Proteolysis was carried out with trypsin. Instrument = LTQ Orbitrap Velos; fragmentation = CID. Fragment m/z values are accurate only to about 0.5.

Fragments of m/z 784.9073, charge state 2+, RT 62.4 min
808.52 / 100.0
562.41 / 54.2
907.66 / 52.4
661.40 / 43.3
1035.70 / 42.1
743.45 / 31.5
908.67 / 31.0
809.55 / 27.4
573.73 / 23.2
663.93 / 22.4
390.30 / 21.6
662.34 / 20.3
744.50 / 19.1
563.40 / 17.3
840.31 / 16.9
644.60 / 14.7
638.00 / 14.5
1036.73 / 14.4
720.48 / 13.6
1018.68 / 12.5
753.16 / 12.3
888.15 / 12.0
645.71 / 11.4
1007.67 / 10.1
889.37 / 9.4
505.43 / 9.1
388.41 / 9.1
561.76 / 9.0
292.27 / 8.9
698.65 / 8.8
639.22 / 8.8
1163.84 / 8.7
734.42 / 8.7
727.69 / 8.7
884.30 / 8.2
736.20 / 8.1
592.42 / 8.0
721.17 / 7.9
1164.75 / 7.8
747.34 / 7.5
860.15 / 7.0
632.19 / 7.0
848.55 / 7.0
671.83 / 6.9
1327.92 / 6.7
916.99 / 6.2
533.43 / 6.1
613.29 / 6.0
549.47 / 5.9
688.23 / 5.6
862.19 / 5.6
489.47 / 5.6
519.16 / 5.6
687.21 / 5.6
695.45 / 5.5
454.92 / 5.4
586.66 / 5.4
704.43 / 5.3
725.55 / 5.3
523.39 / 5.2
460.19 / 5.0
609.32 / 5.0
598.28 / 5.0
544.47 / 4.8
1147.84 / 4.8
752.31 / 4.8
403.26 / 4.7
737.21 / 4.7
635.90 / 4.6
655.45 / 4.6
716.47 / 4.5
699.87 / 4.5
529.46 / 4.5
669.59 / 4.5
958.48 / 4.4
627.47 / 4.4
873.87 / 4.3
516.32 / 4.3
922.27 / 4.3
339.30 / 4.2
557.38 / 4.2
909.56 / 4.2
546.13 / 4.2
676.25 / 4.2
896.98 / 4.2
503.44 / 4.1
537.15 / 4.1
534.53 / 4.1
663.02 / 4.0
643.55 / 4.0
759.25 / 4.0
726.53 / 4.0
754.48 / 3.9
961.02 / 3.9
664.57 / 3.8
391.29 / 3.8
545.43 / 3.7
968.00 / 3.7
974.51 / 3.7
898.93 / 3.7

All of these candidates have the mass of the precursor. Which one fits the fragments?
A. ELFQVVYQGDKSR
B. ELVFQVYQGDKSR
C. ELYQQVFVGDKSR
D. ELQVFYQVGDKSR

Choose C, ELYQQVFVGDKSR.

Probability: 0.99
Labelled peaks: 388.41 -> b3-H2O, 390.30 -> y3, 391.29 -> y3 13C, 505.43 -> y4, 516.32 -> b4-H2O, 544.47 -> y5-H2O, 562.41 -> y5, 563.40 -> y5 13C, 643.55 -> y6-H2O, 644.60 -> b5-H2O or y6-NH3, 661.40 -> y6, 663.93 -> y11 2+, 720.48 -> y12 2+, 743.45 -> b6-H2O, 808.52 -> y7, 809.55 -> y7 13C, 907.66 -> y8, 908.67 -> y8 13C, 1007.67 -> b8, 1018.68 -> y9-NH3, 1035.70 -> y9, 1036.73 -> y9 13C, 1163.84 -> y10, 1164.75 -> y10 13C